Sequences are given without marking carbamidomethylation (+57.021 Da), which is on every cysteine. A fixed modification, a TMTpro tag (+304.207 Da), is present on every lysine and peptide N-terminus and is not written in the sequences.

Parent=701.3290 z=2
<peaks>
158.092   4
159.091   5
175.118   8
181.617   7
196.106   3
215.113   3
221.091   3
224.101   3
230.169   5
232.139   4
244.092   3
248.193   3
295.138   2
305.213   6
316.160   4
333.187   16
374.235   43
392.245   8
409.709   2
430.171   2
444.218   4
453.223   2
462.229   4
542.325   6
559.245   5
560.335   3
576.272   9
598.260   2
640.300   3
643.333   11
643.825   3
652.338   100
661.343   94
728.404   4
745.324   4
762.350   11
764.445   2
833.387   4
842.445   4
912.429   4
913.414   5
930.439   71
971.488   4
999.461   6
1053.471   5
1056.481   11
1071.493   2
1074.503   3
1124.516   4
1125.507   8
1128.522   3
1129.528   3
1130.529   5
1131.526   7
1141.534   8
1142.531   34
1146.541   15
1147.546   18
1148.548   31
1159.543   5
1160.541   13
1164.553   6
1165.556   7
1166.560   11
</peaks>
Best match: S[Phospho]PAWNETGR
Posterior probability: 99%
Chemical formula: C51[13C]7H90N15[15N]2O21P
Explained intensity: 43%
Cleavages seen: 8 of 8
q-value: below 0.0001
Source protein: Trinucleotide repeat-containing gene 6B protein (TNRC6B, Q9UPQ9)
Residues: 803-811
Taxon: Homo sapiens
Neutral mass: 1400.643 Da
Fragment ions: 652.338 -> prec-H3PO4(2+), 930.439 -> y8, 333.187 -> y3, 762.350 -> y6, 576.272 -> y5, 175.118 -> y1, 542.325 -> b3-H3PO4, 305.213 -> intact tag, 159.091 -> W immonium, 913.414 -> y8-NH3, 559.245 -> y5-NH3, 833.387 -> y7, 316.160 -> y3-NH3, 158.092 -> y1-NH3, 912.429 -> y8-H2O, 462.229 -> y4, 444.218 -> a1, 971.488 -> b6-H3PO4, 842.445 -> b5-H3PO4, 232.139 -> y2, 745.324 -> y6-NH3, 728.404 -> b4-H3PO4, 640.300 -> b3, 215.113 -> y2-NH3, 244.092 -> internal NE, 598.260 -> internal PAWNE, 430.171 -> internal WNE

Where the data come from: The analysed material came from Homo sapiens. Sample details: strain: RPE1; material: cells; tmt mix: wild type and Cdh1 mutant, barasertib and untreated. Protein cleavage by trypsin. The fragmentation method was HCD, and the measurements were made on Orbitrap Eclipse.